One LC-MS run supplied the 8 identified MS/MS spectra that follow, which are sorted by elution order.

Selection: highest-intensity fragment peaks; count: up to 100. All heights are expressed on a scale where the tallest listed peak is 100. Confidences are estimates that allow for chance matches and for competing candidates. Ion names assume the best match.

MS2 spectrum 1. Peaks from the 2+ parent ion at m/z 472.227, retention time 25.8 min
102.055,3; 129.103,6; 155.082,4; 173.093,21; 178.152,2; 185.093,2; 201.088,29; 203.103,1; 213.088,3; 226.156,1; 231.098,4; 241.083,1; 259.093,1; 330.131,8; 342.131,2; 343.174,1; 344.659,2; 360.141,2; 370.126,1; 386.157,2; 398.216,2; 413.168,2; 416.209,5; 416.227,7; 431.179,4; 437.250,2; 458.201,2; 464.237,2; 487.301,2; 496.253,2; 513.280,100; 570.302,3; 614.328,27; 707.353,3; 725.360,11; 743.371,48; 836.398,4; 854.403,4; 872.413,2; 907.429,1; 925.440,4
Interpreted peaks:
| m/z | ion |
|---|---|
| 416.227 | y4 |
| 513.280 | y5 |
| 614.328 | y6 |
| 743.371 | y7 |
| 872.413 | y8 |
| 201.088 | b2 |
| 330.131 | b3 |
| 431.179 | b4 |
| 398.216 | y4-H2O |
| 496.253 | y5-NH3 |
| 725.360 | y7-H2O |
| 854.403 | y8-H2O |
| 413.168 | b4-H2O |
| 173.093 | a2 |
| 155.082 | internal-PG |
| 203.103 | internal-ET-CO |
| 213.088 | internal-ET-H2O |
| 231.098 | internal-ET |
| 241.083 | internal-EE-H2O |
| 259.093 | internal-EE |
| 342.131 | internal-EET-H2O |
| 360.141 | internal-EET |
| 102.055 | imm. E |
Candidates:
  AEETPGSRP (prob. 99%)
Calculated mass: 942.4407 Da; Bond coverage: 5 of 8; Precursor neutral mass: 942.439 Da

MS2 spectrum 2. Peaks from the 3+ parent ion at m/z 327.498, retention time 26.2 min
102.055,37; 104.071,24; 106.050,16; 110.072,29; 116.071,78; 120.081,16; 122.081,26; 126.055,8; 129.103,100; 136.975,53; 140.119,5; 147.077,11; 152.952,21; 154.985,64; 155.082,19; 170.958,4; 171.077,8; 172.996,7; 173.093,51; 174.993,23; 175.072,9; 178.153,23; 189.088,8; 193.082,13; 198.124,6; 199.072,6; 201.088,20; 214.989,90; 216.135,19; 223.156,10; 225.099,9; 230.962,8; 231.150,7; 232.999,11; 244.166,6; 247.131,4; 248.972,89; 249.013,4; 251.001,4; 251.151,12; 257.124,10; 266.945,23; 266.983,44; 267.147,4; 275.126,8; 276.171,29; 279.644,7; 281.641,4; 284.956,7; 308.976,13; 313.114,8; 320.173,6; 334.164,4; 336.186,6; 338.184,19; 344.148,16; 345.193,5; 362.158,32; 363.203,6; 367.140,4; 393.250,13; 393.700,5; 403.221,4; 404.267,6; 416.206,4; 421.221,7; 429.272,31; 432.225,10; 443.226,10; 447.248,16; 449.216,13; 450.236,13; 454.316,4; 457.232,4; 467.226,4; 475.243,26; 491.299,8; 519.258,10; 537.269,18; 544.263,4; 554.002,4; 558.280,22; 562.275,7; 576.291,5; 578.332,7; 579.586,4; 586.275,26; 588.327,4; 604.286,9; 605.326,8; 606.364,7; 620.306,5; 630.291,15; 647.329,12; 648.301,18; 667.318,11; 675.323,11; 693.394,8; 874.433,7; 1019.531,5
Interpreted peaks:
| m/z | ion |
|---|---|
| 106.050 | y1 |
| 193.082 | y2 |
| 443.226 | y4 |
| 667.318 | y6 |
| 334.164 | y6++ |
| 201.088 | b2 |
| 675.323 | b6 |
| 175.072 | y2-H2O |
| 562.275 | y5-H2O |
| 281.641 | y5-H2O++ |
| 173.093 | a2 |
| 647.329 | a6 |
| 102.055 | imm. E |
| 110.072 | imm. H |
Candidates:
  AEISHHISS (prob. 90%)
Calculated mass: 979.4723 Da; Bond coverage: 6 of 8; Precursor neutral mass: 979.472 Da

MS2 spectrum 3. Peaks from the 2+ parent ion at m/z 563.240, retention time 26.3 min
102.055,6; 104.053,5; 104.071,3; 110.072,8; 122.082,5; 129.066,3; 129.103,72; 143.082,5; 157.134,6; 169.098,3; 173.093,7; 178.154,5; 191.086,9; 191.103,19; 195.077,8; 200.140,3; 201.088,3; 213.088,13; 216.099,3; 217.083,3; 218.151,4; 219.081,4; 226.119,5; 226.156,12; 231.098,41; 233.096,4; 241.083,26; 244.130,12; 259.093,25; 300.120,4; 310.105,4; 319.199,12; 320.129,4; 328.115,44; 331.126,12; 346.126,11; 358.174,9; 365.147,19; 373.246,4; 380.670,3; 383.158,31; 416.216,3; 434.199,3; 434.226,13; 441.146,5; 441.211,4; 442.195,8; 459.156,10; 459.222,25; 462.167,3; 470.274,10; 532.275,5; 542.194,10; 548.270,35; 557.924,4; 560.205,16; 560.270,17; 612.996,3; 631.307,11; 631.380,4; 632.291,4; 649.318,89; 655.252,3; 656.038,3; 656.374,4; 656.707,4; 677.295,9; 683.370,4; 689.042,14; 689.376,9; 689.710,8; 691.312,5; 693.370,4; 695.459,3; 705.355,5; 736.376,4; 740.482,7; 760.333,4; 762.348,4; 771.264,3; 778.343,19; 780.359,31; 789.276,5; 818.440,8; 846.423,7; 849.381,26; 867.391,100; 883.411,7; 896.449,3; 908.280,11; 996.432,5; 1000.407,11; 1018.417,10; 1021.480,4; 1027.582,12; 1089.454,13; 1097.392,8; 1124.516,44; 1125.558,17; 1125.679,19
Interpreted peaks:
| m/z | ion |
|---|---|
| 191.103 | y2 |
| 319.199 | y3 |
| 434.226 | y4 |
| 548.270 | y5 |
| 649.318 | y6 |
| 780.359 | y7 |
| 867.391 | y8 |
| 434.199 | y8++ |
| 996.432 | y9 |
| 259.093 | b2 |
| 346.126 | b3 |
| 173.093 | y2-H2O |
| 416.216 | y4-H2O |
| 631.307 | y6-H2O |
| 632.291 | y6-NH3 |
| 762.348 | y7-H2O |
| 849.381 | y8-H2O |
| 241.083 | b2-H2O |
| 328.115 | b3-H2O |
| 459.156 | b4-H2O |
| 560.205 | b5-H2O |
| 789.276 | b7-H2O |
| 1018.417 | b9-H2O |
| 102.055 | a1 |
| 231.098 | a2 |
| 191.086 | internal-SM-CO |
| 216.099 | internal-TN |
| 217.083 | internal-ES |
| 219.081 | internal-SM |
| 233.096 | internal-MT |
| 244.130 | internal-DK |
| 320.129 | internal-SMT |
| 331.126 | internal-TND |
| 358.174 | internal-NDK |
| 459.222 | internal-TNDK |
| 462.167 | internal-MTND |
| 104.053 | imm. M |
Candidates:
  EESMTNDKTA (prob. 99%)
Calculated mass: 1124.4656 Da; Bond coverage: 8 of 9; Precursor neutral mass: 1124.465 Da

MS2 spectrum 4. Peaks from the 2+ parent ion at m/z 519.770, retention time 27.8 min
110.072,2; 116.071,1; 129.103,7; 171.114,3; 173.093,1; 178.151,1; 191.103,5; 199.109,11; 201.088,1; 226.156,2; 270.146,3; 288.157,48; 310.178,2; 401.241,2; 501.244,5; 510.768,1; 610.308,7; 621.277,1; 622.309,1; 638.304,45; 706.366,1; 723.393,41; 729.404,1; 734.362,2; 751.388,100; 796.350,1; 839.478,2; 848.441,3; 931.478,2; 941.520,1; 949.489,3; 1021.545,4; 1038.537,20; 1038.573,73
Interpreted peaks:
| m/z | ion |
|---|---|
| 191.103 | y2 |
| 288.157 | y3 |
| 401.241 | y4 |
| 501.244 | b4 |
| 638.304 | b5 |
| 751.388 | b6 |
| 848.441 | b7 |
| 949.489 | b8 |
| 173.093 | y2-H2O |
| 270.146 | y3-H2O |
| 621.277 | b5-NH3 |
| 734.362 | b6-NH3 |
| 931.478 | b8-H2O |
| 610.308 | a5 |
| 723.393 | a6 |
| 510.768 | prec-H2O++ |
| 1038.537 | prec |
| 171.114 | internal-PT-CO |
| 199.109 | internal-PT |
| 110.072 | imm. H |
Candidates:
  RESQHIPTA (prob. 99%)
Calculated mass: 1037.5254 Da; Bond coverage: 5 of 8; Precursor neutral mass: 1037.525 Da

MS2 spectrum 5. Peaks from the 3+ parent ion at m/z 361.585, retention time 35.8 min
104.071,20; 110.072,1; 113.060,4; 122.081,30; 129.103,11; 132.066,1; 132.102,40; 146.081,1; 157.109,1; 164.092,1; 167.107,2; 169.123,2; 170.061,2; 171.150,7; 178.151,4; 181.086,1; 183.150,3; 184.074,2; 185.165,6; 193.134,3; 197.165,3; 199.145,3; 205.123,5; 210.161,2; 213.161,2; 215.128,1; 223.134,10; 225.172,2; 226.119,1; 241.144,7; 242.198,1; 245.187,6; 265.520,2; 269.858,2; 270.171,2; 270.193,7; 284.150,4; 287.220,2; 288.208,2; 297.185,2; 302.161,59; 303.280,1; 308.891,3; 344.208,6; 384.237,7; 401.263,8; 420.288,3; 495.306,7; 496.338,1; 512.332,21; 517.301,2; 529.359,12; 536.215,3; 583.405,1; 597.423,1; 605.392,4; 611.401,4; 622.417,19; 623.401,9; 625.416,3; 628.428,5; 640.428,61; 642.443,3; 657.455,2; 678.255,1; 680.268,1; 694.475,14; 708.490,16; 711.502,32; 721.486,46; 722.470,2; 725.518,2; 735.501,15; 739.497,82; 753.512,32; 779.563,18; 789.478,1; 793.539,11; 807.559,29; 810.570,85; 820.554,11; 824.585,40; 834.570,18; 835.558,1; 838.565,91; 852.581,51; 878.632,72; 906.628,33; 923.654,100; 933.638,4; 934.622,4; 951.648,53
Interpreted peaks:
| m/z | ion |
|---|---|
| 132.102 | y1 |
| 245.187 | y2 |
| 270.193 | b2 |
| 384.237 | b3 |
| 512.332 | b4 |
| 640.428 | b5 |
| 739.497 | b6 |
| 838.565 | b7 |
| 951.648 | b8 |
| 495.306 | b4-NH3 |
| 622.417 | b5-H2O |
| 623.401 | b5-NH3 |
| 721.486 | b6-H2O |
| 722.470 | b6-NH3 |
| 820.554 | b7-H2O |
| 933.638 | b8-H2O |
| 934.622 | b8-NH3 |
| 242.198 | a2 |
| 711.502 | a6 |
| 810.570 | a7 |
| 923.654 | a8 |
Candidates:
  RLNKKVVLL (prob. 99%)
Calculated mass: 1081.7335 Da; Bond coverage: 7 of 8; Precursor neutral mass: 1081.733 Da

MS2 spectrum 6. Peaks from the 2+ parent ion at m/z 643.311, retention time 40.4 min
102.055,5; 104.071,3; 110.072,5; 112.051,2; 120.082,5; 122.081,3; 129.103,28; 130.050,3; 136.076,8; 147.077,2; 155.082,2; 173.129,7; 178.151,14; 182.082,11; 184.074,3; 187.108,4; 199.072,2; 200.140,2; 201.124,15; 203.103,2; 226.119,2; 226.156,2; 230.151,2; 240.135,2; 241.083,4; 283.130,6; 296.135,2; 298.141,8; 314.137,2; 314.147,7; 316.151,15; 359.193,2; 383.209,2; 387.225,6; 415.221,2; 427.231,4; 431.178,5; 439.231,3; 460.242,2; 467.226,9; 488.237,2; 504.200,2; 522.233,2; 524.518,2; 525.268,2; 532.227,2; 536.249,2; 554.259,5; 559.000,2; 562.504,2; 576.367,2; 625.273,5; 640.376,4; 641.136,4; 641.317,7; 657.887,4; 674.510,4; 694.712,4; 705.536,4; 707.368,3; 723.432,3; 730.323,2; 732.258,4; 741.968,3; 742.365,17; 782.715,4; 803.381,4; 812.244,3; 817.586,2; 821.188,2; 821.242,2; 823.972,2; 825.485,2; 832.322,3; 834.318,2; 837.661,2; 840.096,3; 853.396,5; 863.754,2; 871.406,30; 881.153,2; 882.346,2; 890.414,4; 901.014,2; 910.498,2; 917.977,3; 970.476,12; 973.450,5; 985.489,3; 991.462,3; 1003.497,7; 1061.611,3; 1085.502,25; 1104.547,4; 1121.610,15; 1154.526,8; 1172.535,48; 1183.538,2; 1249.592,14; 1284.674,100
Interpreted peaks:
| m/z | ion |
|---|---|
| 182.082 | y1 |
| 283.130 | y2 |
| 641.317 | y5 |
| 742.365 | y6 |
| 871.406 | y7 |
| 970.476 | y8 |
| 1085.502 | y9 |
| 1172.535 | y10 |
| 201.124 | b2 |
| 316.151 | b3 |
| 415.221 | b4 |
| 1003.497 | b9 |
| 1104.547 | b10 |
| 853.396 | y7-H2O |
| 1154.526 | y10-H2O |
| 298.141 | b3-H2O |
| 985.489 | b9-H2O |
| 173.129 | a2 |
| 387.225 | a4 |
| 359.193 | internal-ETK |
| 431.178 | internal-SDVE |
| 460.242 | internal-TKET |
| 488.237 | internal-ETKE |
| 102.055 | imm. E |
| 136.076 | imm. Y |
Candidates:
  ISDVETKETTY (prob. 99%)
Calculated mass: 1284.6085 Da; Bond coverage: 8 of 10; Precursor neutral mass: 1284.607 Da

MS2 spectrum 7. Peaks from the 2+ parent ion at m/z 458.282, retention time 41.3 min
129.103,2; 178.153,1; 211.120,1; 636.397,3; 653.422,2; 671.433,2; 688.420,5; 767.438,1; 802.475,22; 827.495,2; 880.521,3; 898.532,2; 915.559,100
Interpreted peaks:
| m/z | ion |
|---|---|
| 688.420 | y6 |
| 653.422 | b6 |
| 827.495 | y7-NH3 |
| 211.120 | b2-NH3 |
| 636.397 | b6-NH3 |
| 767.438 | b7-NH3 |
| 915.559 | prec |
Candidates:
  ARGVIRML (prob. 90%)
Calculated mass: 914.5484 Da; Bond coverage: 2 of 7; Precursor neutral mass: 914.549 Da

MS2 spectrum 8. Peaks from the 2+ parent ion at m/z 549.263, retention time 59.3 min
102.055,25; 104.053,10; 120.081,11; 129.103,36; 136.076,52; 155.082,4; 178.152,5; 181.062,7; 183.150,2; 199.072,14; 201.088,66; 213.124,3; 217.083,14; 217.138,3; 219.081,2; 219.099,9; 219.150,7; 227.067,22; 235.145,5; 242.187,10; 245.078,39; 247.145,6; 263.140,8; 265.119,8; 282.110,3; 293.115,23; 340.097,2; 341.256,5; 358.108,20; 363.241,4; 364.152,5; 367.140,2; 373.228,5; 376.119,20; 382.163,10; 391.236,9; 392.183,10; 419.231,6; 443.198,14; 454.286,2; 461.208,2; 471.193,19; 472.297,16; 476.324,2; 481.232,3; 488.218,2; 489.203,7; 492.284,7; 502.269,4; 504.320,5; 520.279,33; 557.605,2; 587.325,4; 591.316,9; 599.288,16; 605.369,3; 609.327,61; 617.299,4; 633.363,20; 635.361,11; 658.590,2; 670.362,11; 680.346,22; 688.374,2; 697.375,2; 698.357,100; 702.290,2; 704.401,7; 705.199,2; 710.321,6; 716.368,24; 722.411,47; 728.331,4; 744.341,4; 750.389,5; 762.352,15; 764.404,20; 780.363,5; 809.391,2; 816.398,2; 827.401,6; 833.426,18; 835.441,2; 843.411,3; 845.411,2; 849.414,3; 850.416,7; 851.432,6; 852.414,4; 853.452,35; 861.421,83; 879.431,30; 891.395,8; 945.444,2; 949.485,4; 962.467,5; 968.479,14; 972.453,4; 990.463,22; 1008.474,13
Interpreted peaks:
| m/z | ion |
|---|---|
| 219.099 | y2 |
| 382.163 | y3 |
| 481.232 | y4 |
| 609.327 | y5 |
| 722.411 | y6 |
| 853.452 | y7 |
| 968.479 | y8 |
| 245.078 | b2 |
| 376.119 | b3 |
| 489.203 | b4 |
| 617.299 | b5 |
| 716.368 | b6 |
| 879.431 | b7 |
| 1008.474 | b8 |
| 201.088 | y2-H2O |
| 364.152 | y3-H2O |
| 591.316 | y5-H2O |
| 704.401 | y6-H2O |
| 835.441 | y7-H2O |
| 227.067 | b2-H2O |
| 358.108 | b3-H2O |
| 471.193 | b4-H2O |
| 599.288 | b5-H2O |
| 698.357 | b6-H2O |
| 861.421 | b7-H2O |
| 990.463 | b8-H2O |
| 102.055 | a1 |
| 217.083 | a2 |
| 461.208 | a4 |
| 688.374 | a6 |
| 851.432 | a7 |
| 235.145 | internal-VY-CO |
| 242.187 | internal-LK |
| 263.140 | internal-VY |
| 265.119 | internal-YE-CO |
| 293.115 | internal-YE |
| 341.256 | internal-LKV |
| 373.228 | internal-MLK |
| 391.236 | internal-KVY |
| 392.183 | internal-VYE |
| 472.297 | internal-MLKV |
| 504.320 | internal-LKVY |
| 520.279 | internal-KVYE |
| 104.053 | imm. M |
| 136.076 | imm. Y |
Candidates:
  EDMLKVYEA (prob. 99%)
Calculated mass: 1096.5111 Da; Bond coverage: 8 of 8; Precursor neutral mass: 1096.511 Da

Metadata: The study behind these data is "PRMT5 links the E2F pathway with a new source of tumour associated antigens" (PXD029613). Sample from Homo sapiens. HLA class I complexes immunoprecipitated with W6/32 antibody, eluted with acetic acid, peptides separated on ProSwift RP-1S into two pooled fractions (even/odd), label-free, Orbitrap Fusion Lumos. The sample: strain: HCT116; material: colon cancer cells. Keep in mind that nobody digested this sample with a protease before measuring it. The measurements were made on Orbitrap Fusion Lumos.